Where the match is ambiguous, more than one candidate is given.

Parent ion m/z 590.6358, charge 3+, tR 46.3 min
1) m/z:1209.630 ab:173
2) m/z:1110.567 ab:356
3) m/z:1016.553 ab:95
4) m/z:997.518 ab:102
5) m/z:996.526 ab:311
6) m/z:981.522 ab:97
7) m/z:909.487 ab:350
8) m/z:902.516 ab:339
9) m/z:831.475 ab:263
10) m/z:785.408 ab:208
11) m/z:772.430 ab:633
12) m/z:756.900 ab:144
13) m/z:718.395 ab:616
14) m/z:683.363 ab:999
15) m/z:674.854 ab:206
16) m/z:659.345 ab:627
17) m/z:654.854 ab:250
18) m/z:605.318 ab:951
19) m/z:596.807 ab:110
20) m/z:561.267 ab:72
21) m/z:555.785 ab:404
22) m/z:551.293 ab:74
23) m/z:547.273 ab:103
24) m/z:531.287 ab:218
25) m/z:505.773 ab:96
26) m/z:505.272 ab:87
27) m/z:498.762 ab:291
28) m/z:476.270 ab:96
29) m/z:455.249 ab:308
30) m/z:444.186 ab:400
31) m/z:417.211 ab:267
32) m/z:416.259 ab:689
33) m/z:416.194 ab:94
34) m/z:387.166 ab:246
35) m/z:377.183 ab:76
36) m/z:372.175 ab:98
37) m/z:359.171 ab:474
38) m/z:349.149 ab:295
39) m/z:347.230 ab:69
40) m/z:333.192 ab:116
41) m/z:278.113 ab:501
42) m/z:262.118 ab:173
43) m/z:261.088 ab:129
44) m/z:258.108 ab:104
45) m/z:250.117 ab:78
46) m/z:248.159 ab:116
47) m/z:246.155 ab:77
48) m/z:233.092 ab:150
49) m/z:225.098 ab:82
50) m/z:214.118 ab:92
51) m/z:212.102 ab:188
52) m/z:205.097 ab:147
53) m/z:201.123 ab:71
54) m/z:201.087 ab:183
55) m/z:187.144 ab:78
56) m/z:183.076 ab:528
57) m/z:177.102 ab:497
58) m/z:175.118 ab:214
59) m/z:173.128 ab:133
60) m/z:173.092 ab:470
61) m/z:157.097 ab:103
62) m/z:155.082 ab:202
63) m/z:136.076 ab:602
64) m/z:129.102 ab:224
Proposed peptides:
1) EAGFGVVNSHIQDGIAR, 0.99
Precursor mass error: -0.0 ppm
Bonds covered: 14 of 16
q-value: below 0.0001
Precursor neutral mass: 1768.886 Da
Stretches of unproven order: E1-A2, G14-I15
Peak labels:
1) m/z:1209.630 ab:173 ann:y11
2) m/z:1110.567 ab:356 ann:y10
3) m/z:1016.553 ab:95 ann:unassigned
4) m/z:997.518 ab:102 ann:unassigned
5) m/z:996.526 ab:311 ann:y9
6) m/z:981.522 ab:97 ann:unassigned
7) m/z:909.487 ab:350 ann:y8
8) m/z:902.516 ab:339 ann:unassigned
9) m/z:831.475 ab:263 ann:unassigned
10) m/z:785.408 ab:208 ann:y15++
11) m/z:772.430 ab:633 ann:y7
12) m/z:756.900 ab:144 ann:y14++
13) m/z:718.395 ab:616 ann:unassigned
14) m/z:683.363 ab:999 ann:y13++
15) m/z:674.854 ab:206 ann:y13-NH3++
16) m/z:659.345 ab:627 ann:y6
17) m/z:654.854 ab:250 ann:y12++
18) m/z:605.318 ab:951 ann:y11++
19) m/z:596.807 ab:110 ann:y11-NH3++
20) m/z:561.267 ab:72 ann:b6
21) m/z:555.785 ab:404 ann:y10++
22) m/z:551.293 ab:74 ann:unassigned
23) m/z:547.273 ab:103 ann:b11-H2O++
24) m/z:531.287 ab:218 ann:y5
25) m/z:505.773 ab:96 ann:unassigned
26) m/z:505.272 ab:87 ann:unassigned
27) m/z:498.762 ab:291 ann:y9++
28) m/z:476.270 ab:96 ann:unassigned
29) m/z:455.249 ab:308 ann:y8++
30) m/z:444.186 ab:400 ann:b5-H2O
31) m/z:417.211 ab:267 ann:unassigned
32) m/z:416.259 ab:689 ann:y4
33) m/z:416.194 ab:94 ann:unassigned
34) m/z:387.166 ab:246 ann:b4-H2O
35) m/z:377.183 ab:76 ann:unassigned
36) m/z:372.175 ab:98 ann:unassigned
37) m/z:359.171 ab:474 ann:unassigned
38) m/z:349.149 ab:295 ann:unassigned
39) m/z:347.230 ab:69 ann:unassigned
40) m/z:333.192 ab:116 ann:unassigned
41) m/z:278.113 ab:501 ann:unassigned
42) m/z:262.118 ab:173 ann:internal-GFG
43) m/z:261.088 ab:129 ann:unassigned
44) m/z:258.108 ab:104 ann:b3
45) m/z:250.117 ab:78 ann:unassigned
46) m/z:248.159 ab:116 ann:unassigned
47) m/z:246.155 ab:77 ann:y2
48) m/z:233.092 ab:150 ann:unassigned
49) m/z:225.098 ab:82 ann:internal-SH
50) m/z:214.118 ab:92 ann:internal-VN
51) m/z:212.102 ab:188 ann:unassigned
52) m/z:205.097 ab:147 ann:internal-GF
53) m/z:201.123 ab:71 ann:unassigned
54) m/z:201.087 ab:183 ann:b2
55) m/z:187.144 ab:78 ann:unassigned
56) m/z:183.076 ab:528 ann:b2-H2O
57) m/z:177.102 ab:497 ann:internal-GF-CO
58) m/z:175.118 ab:214 ann:y1
59) m/z:173.128 ab:133 ann:unassigned
60) m/z:173.092 ab:470 ann:a2
61) m/z:157.097 ab:103 ann:internal-GV
62) m/z:155.082 ab:202 ann:unassigned
63) m/z:136.076 ab:602 ann:unassigned
64) m/z:129.102 ab:224 ann:internal-GV-CO

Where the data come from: This sample is of Maribacter sp. MAR_2009_72 origin. The sample: strain: MAR_2009_72 (DSM 29384); material: cells; medium: HaHa_100V with 0.3 g/L casamino acids; treatment: galactose; dose: 2 g/L; time: harvest at OD600 0.25. Proteolytic enzyme: trypsin. Instrument and fragmentation method: Q Exactive HF, HCD.